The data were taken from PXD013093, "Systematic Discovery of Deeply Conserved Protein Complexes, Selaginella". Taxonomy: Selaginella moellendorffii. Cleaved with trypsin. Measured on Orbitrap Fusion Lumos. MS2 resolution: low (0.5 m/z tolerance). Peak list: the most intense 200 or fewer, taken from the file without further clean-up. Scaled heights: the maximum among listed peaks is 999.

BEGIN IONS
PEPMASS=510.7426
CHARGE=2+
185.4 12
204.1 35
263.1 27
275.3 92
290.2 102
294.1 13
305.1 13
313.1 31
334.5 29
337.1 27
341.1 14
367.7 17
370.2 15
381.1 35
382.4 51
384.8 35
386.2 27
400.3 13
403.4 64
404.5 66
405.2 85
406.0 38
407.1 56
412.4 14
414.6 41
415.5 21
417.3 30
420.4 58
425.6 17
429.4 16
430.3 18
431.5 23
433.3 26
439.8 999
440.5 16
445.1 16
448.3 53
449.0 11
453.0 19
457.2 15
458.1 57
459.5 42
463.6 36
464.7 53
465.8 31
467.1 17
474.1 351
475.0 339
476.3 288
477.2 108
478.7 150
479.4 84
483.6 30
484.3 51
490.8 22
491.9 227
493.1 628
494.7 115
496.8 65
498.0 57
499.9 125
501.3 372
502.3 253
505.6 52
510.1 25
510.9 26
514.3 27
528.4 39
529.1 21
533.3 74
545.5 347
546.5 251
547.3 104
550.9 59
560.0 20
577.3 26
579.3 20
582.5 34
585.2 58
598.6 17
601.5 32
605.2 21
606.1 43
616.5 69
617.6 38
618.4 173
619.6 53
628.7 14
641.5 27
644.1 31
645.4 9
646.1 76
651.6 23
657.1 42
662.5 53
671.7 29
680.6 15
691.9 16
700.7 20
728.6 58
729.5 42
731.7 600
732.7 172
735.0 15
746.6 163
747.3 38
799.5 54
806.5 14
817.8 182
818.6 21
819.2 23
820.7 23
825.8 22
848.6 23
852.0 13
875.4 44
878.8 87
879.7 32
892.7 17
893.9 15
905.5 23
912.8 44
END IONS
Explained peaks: y3 +AGK = 275.3, y4 +Q = 403.4, y6 +AA = 545.5, y7 +A = 616.5, y8 +D = 731.7, y9++ +M(ox) = 439.8, b3 +AAM(ox) = 290.2, b4 +D = 405.2, b5 +A = 476.3, b7 +AA = 618.4, b8 +Q = 746.6, y6-NH3 = 528.4, b9-H2O = 799.5, parent-H2O++ = 501.3, b5 M+1 = 477.2, b7 M+1 = 619.6, y8 M+1 = 732.7
Candidates:
1) AAM(ox)DAAAQAGK (99%)
Modified residues: oxidation on M3; Elemental formula: C40H69N13O16S; Theoretical neutral mass: 1019.4706 Da; Precursor error: +0.1 ppm; Backbone bonds with an ion: 6 of 10; Protein match: Aminotransferase class I/classII large domain-containing protein (SELMODRAFT_145611, D8RBH6); Protein positions: 400-410; Taxon: Selaginella moellendorffii; Measured neutral mass: 1019.471 Da